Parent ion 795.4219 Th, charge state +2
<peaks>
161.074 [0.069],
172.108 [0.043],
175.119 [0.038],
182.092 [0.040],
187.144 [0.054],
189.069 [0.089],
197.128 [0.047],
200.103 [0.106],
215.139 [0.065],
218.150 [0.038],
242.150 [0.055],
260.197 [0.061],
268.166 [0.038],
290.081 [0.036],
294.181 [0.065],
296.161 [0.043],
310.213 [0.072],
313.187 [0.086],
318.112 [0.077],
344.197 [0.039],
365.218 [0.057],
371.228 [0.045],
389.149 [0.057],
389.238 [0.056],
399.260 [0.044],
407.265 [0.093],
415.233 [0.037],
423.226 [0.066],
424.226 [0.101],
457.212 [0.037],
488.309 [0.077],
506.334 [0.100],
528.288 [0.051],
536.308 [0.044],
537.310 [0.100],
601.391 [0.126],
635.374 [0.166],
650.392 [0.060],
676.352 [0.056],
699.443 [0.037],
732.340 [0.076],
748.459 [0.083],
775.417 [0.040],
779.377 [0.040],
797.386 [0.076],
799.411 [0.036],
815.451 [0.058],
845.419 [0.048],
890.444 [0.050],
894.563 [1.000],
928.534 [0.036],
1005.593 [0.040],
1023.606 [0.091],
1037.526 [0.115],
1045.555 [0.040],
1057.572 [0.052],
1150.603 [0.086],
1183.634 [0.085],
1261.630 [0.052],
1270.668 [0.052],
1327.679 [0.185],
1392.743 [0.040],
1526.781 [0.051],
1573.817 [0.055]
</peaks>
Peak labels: 218.150 [y2 +AK], 365.218 [y3 +F], 200.103 [b2 +QA], 313.187 [b3 +I], 182.092 [b2-H2O], 296.161 [b3-NH3], 172.108 [a2]
First choice: QAIQLFDVFYFAK [90%]
Modified residues: none | Error: +0.2 ppm | Share of listed intensity explained: 8% | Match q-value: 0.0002 | Order not shown by the fragments: Q1-A2, Q4-Y10, A12-K13

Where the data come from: Conditions of this sample: organism: Cuerna striata; material: spermatostyles (pooled from several males); extract: SDS-PAGE gel slice, in-gel tryptic digest; fraction: gel slice 2. Digestion enzyme: trypsin. The instrument used was Orbitrap Fusion Lumos.